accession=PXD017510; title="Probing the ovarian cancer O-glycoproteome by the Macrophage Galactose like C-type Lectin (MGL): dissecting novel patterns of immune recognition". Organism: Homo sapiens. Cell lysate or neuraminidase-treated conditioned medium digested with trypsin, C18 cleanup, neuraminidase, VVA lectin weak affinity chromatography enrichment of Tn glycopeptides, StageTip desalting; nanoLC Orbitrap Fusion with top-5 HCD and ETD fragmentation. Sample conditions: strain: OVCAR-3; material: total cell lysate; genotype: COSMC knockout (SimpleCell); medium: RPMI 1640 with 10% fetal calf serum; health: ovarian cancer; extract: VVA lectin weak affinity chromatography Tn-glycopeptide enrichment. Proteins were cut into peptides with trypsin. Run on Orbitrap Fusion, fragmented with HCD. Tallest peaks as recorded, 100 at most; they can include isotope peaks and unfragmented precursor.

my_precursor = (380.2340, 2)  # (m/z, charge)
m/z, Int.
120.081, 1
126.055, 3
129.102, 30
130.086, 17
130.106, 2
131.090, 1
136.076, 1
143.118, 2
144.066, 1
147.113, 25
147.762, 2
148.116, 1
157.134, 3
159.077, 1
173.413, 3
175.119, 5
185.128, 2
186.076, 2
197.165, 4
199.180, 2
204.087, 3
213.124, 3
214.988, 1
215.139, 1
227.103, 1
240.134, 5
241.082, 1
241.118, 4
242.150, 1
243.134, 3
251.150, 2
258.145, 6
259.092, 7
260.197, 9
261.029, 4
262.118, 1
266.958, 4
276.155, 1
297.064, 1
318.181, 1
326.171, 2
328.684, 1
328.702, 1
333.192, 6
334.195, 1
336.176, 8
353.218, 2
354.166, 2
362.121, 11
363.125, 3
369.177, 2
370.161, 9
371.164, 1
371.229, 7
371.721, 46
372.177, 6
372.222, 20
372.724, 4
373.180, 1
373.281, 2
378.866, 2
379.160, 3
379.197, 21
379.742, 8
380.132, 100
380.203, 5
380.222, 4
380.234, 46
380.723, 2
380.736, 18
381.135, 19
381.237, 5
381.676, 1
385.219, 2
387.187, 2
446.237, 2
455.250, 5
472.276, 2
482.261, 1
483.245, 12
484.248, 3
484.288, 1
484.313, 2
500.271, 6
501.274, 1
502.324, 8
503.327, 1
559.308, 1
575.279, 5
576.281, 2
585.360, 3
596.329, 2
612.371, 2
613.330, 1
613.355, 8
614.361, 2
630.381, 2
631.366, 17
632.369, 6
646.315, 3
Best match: GSIEILK
Confidence: tentative
Identified fragments: 147.113 = y1 | 260.197 = y2 | 373.281 = y3 | 502.324 = y4 | 258.145 = b3 | 387.187 = b4 | 500.271 = b5 | 613.355 = b6 | 129.102 = y1-18 | 130.086 = y1-17 | 484.313 = y4-18 | 240.134 = b3-18 | 369.177 = b4-18 | 482.261 = b5-18 | 472.276 = a5 | 585.360 = a6 | 371.229 = prec-18^2+ | 371.721 = prec-17^2+ | 380.234 = prec^2+ | 130.106 = y1-18 13C | 131.090 = y1-17 13C | 148.116 = y1 13C | 372.222 = prec-17^2+ 13C | 372.724 = prec-17^2+ 13C2 | 380.736 = prec^2+ 13C | 381.237 = prec^2+ 13C2 | 501.274 = b5 13C | 503.327 = y4 13C | 614.361 = b6 13C